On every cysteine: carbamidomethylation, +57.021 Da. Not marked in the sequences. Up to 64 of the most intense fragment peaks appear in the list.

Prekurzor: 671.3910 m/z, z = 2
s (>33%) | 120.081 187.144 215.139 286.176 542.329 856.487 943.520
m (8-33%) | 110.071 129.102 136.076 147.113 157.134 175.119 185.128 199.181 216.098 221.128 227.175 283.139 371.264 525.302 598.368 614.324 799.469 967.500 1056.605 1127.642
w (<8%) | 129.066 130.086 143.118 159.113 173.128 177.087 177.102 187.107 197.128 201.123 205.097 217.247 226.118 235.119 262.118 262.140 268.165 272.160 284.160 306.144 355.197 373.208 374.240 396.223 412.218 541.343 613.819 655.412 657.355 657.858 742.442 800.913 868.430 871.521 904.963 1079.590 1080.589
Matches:
#1 TLAISGGSLPANLK (very high, 99%)
Mods: none
Formula: C59H104N16O19
Mass error: +0.8 ppm
Backbone bonds with an ion: 10 of 13
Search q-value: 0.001
Protein: 6-phosphogluconolactonase (A0A0F7SP45)
Protein positions: 43-56
Measured neutral mass: 1340.767 Da
Cleavage: one end was not made by the enzyme
Fragment assignments: {"286.176": "b3+", "215.139": "b2+", "943.520": "y10+", "542.329": "y5+", "187.144": "a2+", "856.487": "y9+", "157.134": "internal LA-CO", "1127.642": "y12+", "129.102": "y1-H2O+", "147.113": "y1+", "1056.605": "y11+", "185.128": "internal LA", "799.469": "y8+", "525.302": "b6-H2O+", "283.139": "internal PAN", "655.412": "y6+", "374.240": "y3+", "396.223": "internal LPAN", "201.123": "internal IS", "130.086": "y1-NH3+", "272.160": "internal AIS", "268.165": "b3-H2O+", "355.197": "internal GSLP", "197.128": "b2-H2O+", "173.128": "internal IS-CO", "742.442": "y7+"}

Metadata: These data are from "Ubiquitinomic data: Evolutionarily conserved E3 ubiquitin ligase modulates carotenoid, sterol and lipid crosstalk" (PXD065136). Sample: Phaffia rhodozyma. Experimental condition: strain: CBS 6938; material: cells; time: 12 h culture; extract: K-ε-GG ubiquitin remnant peptide enrichment. The digest was prepared with trypsin. Note that the data were acquired on Q Exactive HF-X with HCD fragmentation.